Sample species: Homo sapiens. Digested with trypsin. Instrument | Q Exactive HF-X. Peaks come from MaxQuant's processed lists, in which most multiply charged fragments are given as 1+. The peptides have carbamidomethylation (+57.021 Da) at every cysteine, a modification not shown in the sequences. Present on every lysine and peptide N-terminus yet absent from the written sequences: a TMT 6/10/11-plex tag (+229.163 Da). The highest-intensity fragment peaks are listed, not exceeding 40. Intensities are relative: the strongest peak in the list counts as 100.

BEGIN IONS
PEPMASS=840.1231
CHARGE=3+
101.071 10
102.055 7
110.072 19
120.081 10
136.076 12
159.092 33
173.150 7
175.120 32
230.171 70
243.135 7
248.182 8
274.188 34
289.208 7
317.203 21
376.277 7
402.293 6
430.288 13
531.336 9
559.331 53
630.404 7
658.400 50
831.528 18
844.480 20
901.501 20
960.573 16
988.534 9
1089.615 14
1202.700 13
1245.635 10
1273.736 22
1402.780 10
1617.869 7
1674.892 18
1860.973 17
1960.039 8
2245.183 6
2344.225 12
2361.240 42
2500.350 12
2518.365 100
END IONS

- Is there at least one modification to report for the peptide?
  Nope.

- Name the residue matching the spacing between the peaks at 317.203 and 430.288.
  Difference 113.085, in line with leucine or isoleucine (L/I) (residue mass 113.084).

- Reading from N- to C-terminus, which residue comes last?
  R, arginine.

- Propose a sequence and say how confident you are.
  SLEVWGSQEALEEAKEVR
Posterior probability: 0.99

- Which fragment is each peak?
  175.12 (y(1) +R) | 274.19 (y(2) +V) | 831.53 (y(5) +AKE) | 960.57 (y(6) +E) | 1089.62 (y(7) +E) | 1202.70 (y(8) +L) | 1273.74 (y(9) +A) | 1402.78 (y(10) +E) | 1617.87 (y(12) +SQ) | 1674.89 (y(13) +G) | 1860.97 (y(14) +W) | 1960.04 (y(15) +V) | 317.20 (b(1) +S) | 430.29 (b(2) +L) | 559.33 (b(3) +E) | 658.40 (b(4) +V) | 844.48 (b(5) +W) | 901.50 (b(6) +G) | 988.53 (b(7) +S) | 1245.64 (b(9) +QE) | 2245.18 (b(16)) | 289.21 (a(1)) | 402.29 (a(2)) | 531.34 (a(3)) | 630.40 (a(4)) | 2518.37 (p) | 243.14 (internal-LE) | 101.07 (immonium Q) | 102.06 (immonium E) | 159.09 (immonium W) | 230.17 (whole tag)